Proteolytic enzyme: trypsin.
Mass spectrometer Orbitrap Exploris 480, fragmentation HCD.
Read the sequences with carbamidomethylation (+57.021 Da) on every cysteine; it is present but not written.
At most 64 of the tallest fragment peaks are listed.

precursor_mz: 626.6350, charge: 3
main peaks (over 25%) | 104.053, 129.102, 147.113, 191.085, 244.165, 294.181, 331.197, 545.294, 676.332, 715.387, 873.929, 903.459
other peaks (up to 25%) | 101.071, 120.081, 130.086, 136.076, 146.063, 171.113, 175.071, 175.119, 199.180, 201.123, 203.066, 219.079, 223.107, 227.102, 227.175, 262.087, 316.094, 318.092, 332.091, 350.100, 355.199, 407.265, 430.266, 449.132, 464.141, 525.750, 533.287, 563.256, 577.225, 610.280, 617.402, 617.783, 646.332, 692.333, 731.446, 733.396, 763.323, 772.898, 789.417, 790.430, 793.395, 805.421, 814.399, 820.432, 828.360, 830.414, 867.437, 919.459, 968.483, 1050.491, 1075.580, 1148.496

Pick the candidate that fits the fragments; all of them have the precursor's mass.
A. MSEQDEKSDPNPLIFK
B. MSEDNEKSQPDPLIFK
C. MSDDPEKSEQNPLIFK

C = MSDDPEKSEQNPLIFK.

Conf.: near certain, 99%
Annotated peaks: {"imm. Q": 101.071, "imm. M": 104.053, "imm. F": 120.081, "y1-H2O": 129.102, "y1-NH3": 130.086, "y1": 147.113, "a2": 191.085, "b2": 219.079, "y2": 294.181, "b3-H2O": 316.094, "internal-SDD": 318.092, "internal-PEK": 355.199, "y3": 407.265, "b4": 449.132, "y5": 617.402, "y12²⁺": 715.387, "y6": 731.446, "y13²⁺": 772.898, "y14²⁺": 830.414, "y15²⁺": 873.929, "y9": 1075.580}
Probable second peptide in the scan: DSM[Oxidation]NLMDVSPK (2+, m/z 626.78): b2 203.066, y2 244.165, y3 331.197, b3 350.100, y4 430.266, b4 464.141, y5 545.294, b5 577.225, y6 676.332, y7 789.417, y8 903.459, y9 1050.491